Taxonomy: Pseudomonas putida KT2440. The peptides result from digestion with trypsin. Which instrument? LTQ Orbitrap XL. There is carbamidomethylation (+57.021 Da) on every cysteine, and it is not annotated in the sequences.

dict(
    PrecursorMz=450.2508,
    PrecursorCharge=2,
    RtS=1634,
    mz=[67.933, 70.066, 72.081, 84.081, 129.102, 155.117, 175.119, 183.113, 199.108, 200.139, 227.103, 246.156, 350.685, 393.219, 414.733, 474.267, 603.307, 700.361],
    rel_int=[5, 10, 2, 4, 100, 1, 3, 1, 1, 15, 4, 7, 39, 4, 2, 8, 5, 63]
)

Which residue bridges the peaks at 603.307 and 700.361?
The step is 97.054; proline (P) has residue mass 97.053 and matches it.

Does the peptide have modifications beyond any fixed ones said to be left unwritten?
Modifications to report: none.

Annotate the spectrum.
700.361 = y6; 350.685 = y6++; 200.139 = b2; 70.066 = immonium P; 474.267 = y4; 246.156 = y2; 603.307 = y5; 84.081 = immonium K-NH3; 227.103 = internal-PE; 175.119 = y1; 414.733 = y7++; 72.081 = immonium V; 183.113 = b2-NH3; 199.108 = internal-PE-CO

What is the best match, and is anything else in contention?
{"AKPEVEAR": "secure"}

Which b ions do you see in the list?
b2.